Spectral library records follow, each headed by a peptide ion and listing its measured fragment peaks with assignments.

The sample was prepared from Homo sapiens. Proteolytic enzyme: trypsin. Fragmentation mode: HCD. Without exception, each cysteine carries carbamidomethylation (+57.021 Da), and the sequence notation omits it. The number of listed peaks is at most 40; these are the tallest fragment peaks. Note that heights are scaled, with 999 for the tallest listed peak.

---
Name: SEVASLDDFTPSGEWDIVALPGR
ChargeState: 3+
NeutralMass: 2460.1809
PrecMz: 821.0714
moz: [159.092, 175.120, 189.087, 217.082, 227.176, 272.127, 285.088, 294.952, 302.113, 312.167, 316.151, 329.194, 371.158, 387.186, 442.278, 474.220, 513.316, 542.277, 612.386, 652.293, 672.266, 698.860, 699.374, 725.465, 749.381, 758.658, 773.301, 840.495, 884.420, 920.386, 946.425, 955.453, 964.430, 977.460, 1026.578, 1035.411, 1047.480, 1066.464, 1303.598, 1396.734]
RelativeIntensity: [233, 55, 53, 314, 54, 57, 59, 227, 130, 153, 250, 889, 170, 67, 697, 48, 874, 51, 999, 196, 357, 79, 123, 222, 49, 49, 131, 369, 67, 56, 68, 54, 59, 48, 159, 48, 58, 53, 176, 166]
label: ["imm(W)", "y1", "a2", "b2", null, null, null, null, "internal-WD", "y3-17", "b3", "y3", "internal-PSGE", "b4", "y4", "b5", "y5", null, "y6", null, "internal-PSGEWD", "y13^2", null, "y7", null, null, null, "y8", null, null, "b9-18", null, "b9", null, "y9", null, null, null, null, "y13"]
Confidence: very high

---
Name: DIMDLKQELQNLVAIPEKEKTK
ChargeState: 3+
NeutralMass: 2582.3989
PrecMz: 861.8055
moz: [129.102, 201.123, 229.117, 248.160, 430.249, 475.188, 522.308, 571.841, 588.268, 607.808, 664.828, 702.311, 721.371, 742.421, 770.903, 785.768, 796.081, 806.427, 806.923, 823.466, 833.403, 847.141, 855.806, 856.135, 857.448, 859.491, 892.474, 934.527, 972.574, 973.454, 999.072, 1043.612, 1045.625, 1055.113, 1062.578, 1086.540, 1142.673, 1169.128, 1178.138, 1214.606]
RelativeIntensity: [143, 237, 186, 122, 121, 189, 105, 161, 188, 117, 512, 112, 563, 103, 416, 151, 117, 202, 224, 138, 145, 105, 434, 920, 212, 999, 705, 209, 162, 114, 163, 583, 106, 108, 389, 118, 260, 141, 164, 102]
label: ["y1-18", "a2", "b2", "y2", "y7^2", "b4", "y9^2", "y10^2", "b5", "b10^2", "b11^2", null, "b12^2", null, "b13^2", "y20^3", null, "b14^2", "b14^2 isotope", "y21^3", null, null, "precursor-18^3", "precursor-17^3", null, "y7", null, "y16^2", "y8", "b8", null, "y9", null, "y18^2", null, "b9", "y10", "y20-18^2", "y20^2", "b10"]
Confidence: very high